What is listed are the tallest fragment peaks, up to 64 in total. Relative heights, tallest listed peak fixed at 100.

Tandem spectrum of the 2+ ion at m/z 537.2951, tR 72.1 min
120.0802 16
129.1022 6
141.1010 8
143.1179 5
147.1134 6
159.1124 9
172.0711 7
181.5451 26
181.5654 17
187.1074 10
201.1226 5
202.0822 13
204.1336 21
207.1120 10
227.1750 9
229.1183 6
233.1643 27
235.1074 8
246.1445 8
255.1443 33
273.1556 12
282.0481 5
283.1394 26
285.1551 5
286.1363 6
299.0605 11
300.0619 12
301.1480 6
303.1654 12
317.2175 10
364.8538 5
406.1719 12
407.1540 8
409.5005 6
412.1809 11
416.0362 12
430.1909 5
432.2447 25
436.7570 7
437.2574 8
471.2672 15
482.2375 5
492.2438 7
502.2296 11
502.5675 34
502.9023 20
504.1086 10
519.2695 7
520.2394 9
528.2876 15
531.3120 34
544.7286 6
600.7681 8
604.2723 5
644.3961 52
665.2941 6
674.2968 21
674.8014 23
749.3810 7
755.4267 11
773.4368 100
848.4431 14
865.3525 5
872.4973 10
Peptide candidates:
1. GGSVELVDIGK	0.99
Chemical formula: C46H80N12O17 | Error: -0.7 ppm | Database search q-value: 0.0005 | Organism: Mus musculus | Peptide ends: one end was not made by the enzyme
Ion assignments: y1-H2O at 129.1022; y1 at 147.1134; y2-NH3 at 187.1074; int. VE-CO at 201.1226; b3 at 202.0822; y2 at 204.1336; int. VE at 229.1183; a4 at 273.1556; b4-H2O at 283.1394; int. DIG at 286.1363; b4 at 301.1480; y3 at 317.2175; b5-H2O at 412.1809; b5 at 430.1909; y4 at 432.2447; y8++ at 436.7570; y8++ isotope at 437.2574; y9-H2O++ at 471.2672; p-H2O++ at 528.2876; y5 at 531.3120; y6 at 644.3961; y7-H2O at 755.4267; y7 at 773.4368; y8 at 872.4973

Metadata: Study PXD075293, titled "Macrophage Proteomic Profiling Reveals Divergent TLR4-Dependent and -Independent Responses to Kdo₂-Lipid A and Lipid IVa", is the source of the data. Derived from Mus musculus. Sample details: strain: immortalized bone-marrow-derived macrophages (iBMDM); material: cells; genotype: AOAH knockout; treatment: Pam3CSK4 priming then transfected Kdo2-lipid A (double stimulation); time: 6 h priming then 24 h transfection. The sample was digested using trypsin. MS/MS on LTQ Orbitrap Elite, fragmentation by HCD.